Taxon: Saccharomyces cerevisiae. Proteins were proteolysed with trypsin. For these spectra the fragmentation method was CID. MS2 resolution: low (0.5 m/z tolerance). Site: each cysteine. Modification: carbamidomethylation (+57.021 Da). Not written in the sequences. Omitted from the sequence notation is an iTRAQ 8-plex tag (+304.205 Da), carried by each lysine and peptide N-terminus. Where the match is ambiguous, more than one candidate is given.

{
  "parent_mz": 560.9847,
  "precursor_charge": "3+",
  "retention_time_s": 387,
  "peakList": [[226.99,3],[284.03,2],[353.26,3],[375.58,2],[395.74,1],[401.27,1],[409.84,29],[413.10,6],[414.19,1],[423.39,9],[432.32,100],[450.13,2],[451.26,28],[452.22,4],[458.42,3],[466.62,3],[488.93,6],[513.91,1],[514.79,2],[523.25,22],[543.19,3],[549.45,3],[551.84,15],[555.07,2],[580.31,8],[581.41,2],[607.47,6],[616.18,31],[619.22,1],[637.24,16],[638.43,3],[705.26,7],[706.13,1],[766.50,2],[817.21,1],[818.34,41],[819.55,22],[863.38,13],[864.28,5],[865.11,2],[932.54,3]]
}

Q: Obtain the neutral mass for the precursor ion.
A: The neutral mass is 1679.932 Da, from (m/z − 1.00728) × 3.

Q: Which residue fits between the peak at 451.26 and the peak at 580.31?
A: gap=129.05; residue=glutamate (E); residue mass=129.04

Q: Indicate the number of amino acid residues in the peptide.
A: Its length is 10 residues.

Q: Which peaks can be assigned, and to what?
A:
409.84: b5^2
423.39: y5-H2O^2
432.32: y5^2
451.26: y1
452.22: y1 iso1
458.42: b6^2
488.93: y6^2
523.25: b7^2
555.07: parent-H2O^3
580.31: y2
581.41: y2 iso1
616.18: b9^2
637.24: y3
705.26: b4
706.13: b4 iso1
818.34: b5
863.38: y5
864.28: y5 iso1

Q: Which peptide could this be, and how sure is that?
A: TNANLPEGEK
Reliability: 99%

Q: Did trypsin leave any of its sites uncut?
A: None were missed.

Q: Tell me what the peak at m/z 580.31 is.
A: The peak at m/z 580.31 is the ion y2, which here means the last 2 residues (EK), charge 1+.